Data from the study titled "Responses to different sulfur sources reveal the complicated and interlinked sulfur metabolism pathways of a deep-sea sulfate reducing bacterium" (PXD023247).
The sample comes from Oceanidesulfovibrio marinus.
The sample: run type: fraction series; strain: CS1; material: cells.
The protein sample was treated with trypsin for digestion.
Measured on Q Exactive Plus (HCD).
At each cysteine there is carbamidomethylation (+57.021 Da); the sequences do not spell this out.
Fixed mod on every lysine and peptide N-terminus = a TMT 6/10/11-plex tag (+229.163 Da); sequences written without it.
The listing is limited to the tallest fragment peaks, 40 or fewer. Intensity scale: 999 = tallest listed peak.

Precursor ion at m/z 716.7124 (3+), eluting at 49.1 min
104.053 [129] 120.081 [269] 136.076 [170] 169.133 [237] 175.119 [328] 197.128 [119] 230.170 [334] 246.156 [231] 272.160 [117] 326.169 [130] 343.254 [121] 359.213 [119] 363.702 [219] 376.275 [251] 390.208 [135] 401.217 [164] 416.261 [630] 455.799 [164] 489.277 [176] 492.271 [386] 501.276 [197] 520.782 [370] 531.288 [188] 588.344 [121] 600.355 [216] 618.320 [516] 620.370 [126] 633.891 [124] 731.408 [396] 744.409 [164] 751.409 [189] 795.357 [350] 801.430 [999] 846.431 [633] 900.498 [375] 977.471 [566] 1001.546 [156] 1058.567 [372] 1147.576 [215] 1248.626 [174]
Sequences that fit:
* IAGESGGVTGLMDLSDGIAR (almost certain, 99%)
Monoisotopic mass: 2147.1095 Da | Error: +2.7 ppm | Explained intensity: 63% | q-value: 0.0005 | Neutral mass: 2147.115 Da
Labelled peaks:
801.43,b7
846.43,y8
416.26,y4
977.47,y9
618.32,y6
731.41,y7
900.50,b8
1058.57,b10
230.17,intact tag
175.12,y1
246.16,y2
600.36,b4
1147.58,y11
531.29,y5
1248.63,y12
744.41,b6
1001.55,b9
104.05,imm. M
343.25,b1
272.16,internal TGL